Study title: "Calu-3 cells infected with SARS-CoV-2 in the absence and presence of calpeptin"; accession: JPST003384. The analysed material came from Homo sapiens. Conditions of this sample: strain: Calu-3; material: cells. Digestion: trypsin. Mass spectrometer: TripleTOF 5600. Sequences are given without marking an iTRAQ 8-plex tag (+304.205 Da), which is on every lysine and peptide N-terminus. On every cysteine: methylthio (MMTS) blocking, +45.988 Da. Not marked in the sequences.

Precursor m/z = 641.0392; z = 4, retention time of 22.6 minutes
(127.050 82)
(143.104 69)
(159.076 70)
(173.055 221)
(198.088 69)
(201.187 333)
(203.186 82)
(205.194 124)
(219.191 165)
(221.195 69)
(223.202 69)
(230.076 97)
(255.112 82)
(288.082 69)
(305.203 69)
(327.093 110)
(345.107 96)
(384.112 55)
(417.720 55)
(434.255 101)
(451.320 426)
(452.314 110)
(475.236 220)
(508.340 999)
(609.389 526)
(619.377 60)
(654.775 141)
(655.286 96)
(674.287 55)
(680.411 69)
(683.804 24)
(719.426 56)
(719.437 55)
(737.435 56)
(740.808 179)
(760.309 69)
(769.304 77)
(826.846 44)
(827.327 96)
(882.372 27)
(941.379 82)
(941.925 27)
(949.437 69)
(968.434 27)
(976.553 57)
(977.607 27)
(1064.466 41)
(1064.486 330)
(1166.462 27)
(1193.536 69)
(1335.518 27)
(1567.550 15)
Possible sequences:
1) ERDEDDEDGDGDGDGATGK	99%
Chemical formula: C86[13C]14H157N29[15N]2O47 | Precursor mass error: +0.7 ppm | Explained intensity: 66% | Bond coverage: 14 of 18 | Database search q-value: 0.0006 | Protein match: Methionine aminopeptidase 2 (METAP2, P50579) | Residues: 80-98 | Species: Homo sapiens | Neutral mass: 2560.128 Da | Residues the ladder does not order: R2-E4, G9-D10, G13-D14
Annotated peaks:
(127.050 82) "?"
(143.104 69) "?"
(159.076 70) "internal-TG"
(173.055 221) "internal-DG"
(198.088 69) "?"
(201.187 333) "?"
(203.186 82) "?"
(205.194 124) "?"
(219.191 165) "?"
(221.195 69) "?"
(223.202 69) "?"
(230.076 97) "?"
(255.112 82) "?"
(288.082 69) "internal-DGD"
(305.203 69) "y(3)^2"
(327.093 110) "?"
(345.107 96) "internal-DGDG"
(384.112 55) "?"
(417.720 55) "b(4)^2"
(434.255 101) "b(1)"
(451.320 426) "y(1)"
(452.314 110) "?"
(475.236 220) "b(5)^2"
(508.340 999) "y(2)"
(609.389 526) "y(3)"
(619.377 60) "?"
(654.775 141) "b(8)^2"
(655.286 96) "?"
(674.287 55) "b(9)-18^2"
(680.411 69) "?"
(683.804 24) "?"
(719.426 56) "?"
(719.437 55) "y(5)-18"
(737.435 56) "y(5)"
(740.808 179) "b(10)^2"
(760.309 69) "b(11)-18^2"
(769.304 77) "b(11)^2"
(826.846 44) "b(12)^2"
(827.327 96) "?"
(882.372 27) "?"
(941.379 82) "b(15)^2"
(941.925 27) "?"
(949.437 69) "b(5)"
(968.434 27) "?"
(976.553 57) "?"
(977.607 27) "?"
(1064.466 41) "y(18)^2"
(1064.486 330) "b(6)"
(1166.462 27) "?"
(1193.536 69) "b(7)"
(1335.518 27) "?"
(1567.550 15) "?"